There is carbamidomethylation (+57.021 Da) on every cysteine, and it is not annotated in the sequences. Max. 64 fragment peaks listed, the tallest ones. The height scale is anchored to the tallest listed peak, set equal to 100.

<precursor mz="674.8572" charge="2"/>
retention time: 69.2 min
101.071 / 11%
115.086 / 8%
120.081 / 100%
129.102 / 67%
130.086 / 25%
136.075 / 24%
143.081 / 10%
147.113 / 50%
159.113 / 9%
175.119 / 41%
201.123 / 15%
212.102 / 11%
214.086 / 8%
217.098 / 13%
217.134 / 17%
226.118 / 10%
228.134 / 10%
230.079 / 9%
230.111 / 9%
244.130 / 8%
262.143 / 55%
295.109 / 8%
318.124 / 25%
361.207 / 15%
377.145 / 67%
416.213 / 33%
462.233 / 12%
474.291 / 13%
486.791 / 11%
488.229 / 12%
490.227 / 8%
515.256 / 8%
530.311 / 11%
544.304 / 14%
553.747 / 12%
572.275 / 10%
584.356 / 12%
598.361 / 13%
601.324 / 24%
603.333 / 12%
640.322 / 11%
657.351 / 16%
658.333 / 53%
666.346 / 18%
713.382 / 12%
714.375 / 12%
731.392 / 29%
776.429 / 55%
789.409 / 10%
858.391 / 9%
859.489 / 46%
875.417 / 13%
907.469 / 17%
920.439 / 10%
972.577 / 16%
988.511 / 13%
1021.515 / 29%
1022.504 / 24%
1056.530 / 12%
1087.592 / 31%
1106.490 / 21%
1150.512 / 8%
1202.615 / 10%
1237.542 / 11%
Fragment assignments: immonium Q at 101.071, immonium F at 120.081, y1-18 at 129.102, y1-17 at 130.086, y1 at 147.113, int(ND) at 230.079, y2-18 at 244.130, y2 at 262.143, y3 at 361.207, b3 at 377.145, a4 at 462.233, y4 at 474.291, y8(2+) at 486.791, b4 at 490.227, y9(2+) at 544.304, y10(2+) at 601.324, y5 at 603.333, p-17(2+) at 666.346, y6-18 at 713.382, y6-17 at 714.375, y6 at 731.392, b7-17 at 858.391, y7 at 859.489, b7 at 875.417, y8 at 972.577, b8 at 988.511, b9 at 1087.592, b10 at 1202.615
Candidate sequences: {"FNDIKQELVDK": "very high"}
Modified residues: none
Calculated monoisotopic mass: 1347.7034 Da
Matched intensity: 54%
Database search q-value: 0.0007
Measured neutral mass: 1347.700 Da
Order not fixed by the main ion series: none

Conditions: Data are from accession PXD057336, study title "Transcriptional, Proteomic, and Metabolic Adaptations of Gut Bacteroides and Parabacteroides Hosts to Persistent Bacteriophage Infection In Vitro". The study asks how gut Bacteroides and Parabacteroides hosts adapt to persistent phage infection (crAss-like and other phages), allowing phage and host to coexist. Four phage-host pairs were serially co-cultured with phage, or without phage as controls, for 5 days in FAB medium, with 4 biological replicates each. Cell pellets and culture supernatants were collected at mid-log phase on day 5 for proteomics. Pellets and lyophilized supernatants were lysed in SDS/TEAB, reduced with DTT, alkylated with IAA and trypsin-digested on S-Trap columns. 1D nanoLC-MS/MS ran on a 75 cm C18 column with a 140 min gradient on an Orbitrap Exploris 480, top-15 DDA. The proteins were cleaved with trypsin. The mass spectrometer used was Orbitrap Exploris 480, with HCD as the fragmentation method.